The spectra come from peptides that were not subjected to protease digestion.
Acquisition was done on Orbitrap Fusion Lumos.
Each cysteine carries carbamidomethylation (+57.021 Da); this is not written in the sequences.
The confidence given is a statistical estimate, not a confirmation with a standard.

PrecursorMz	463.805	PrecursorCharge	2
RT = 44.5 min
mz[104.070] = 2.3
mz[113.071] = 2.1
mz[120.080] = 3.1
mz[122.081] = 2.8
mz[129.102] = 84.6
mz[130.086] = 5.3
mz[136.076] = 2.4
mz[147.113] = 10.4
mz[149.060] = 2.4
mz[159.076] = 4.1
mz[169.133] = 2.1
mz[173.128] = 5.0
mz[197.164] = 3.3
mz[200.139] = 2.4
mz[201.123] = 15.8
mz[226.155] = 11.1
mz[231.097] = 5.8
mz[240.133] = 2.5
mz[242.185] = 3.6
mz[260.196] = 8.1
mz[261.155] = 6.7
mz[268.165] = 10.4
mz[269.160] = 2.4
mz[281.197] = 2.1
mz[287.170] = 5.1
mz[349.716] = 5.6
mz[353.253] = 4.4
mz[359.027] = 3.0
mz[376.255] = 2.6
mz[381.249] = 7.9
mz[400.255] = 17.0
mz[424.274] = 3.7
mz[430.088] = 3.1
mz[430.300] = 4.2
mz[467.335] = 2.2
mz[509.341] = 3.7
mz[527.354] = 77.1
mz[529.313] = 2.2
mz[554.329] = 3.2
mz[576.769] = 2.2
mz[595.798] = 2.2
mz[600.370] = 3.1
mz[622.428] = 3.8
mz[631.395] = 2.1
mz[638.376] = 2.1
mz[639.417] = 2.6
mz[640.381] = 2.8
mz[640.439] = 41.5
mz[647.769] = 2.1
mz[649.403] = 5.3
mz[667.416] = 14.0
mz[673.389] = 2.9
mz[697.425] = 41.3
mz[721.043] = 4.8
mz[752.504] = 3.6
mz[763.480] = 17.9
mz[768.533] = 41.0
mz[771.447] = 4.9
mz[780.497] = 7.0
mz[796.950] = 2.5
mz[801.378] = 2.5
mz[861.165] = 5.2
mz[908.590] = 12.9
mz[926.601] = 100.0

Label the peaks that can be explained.
147.113 = y1, 260.196 = y2, 430.300 = y4, 527.354 = y5, 640.439 = y6, 768.533 = y7, 159.076 = b2, 287.170 = b3, 400.255 = b4, 554.329 = b6, 667.416 = b7, 780.497 = b8, 129.102 = y1-H2O, 130.086 = y1-NH3, 242.185 = y2-H2O, 376.255 = y7-NH3++, 269.160 = b3-H2O, 649.403 = b7-H2O, 639.417 = a7, 752.504 = a8, 926.601 = prec, 268.165 = int LPG, 381.249 = int LPGL

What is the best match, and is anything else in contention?
1. GTKLPGLLK | 99%

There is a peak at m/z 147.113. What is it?
m/z 147.113 represents y1, namely the last residue (K), charge 1+.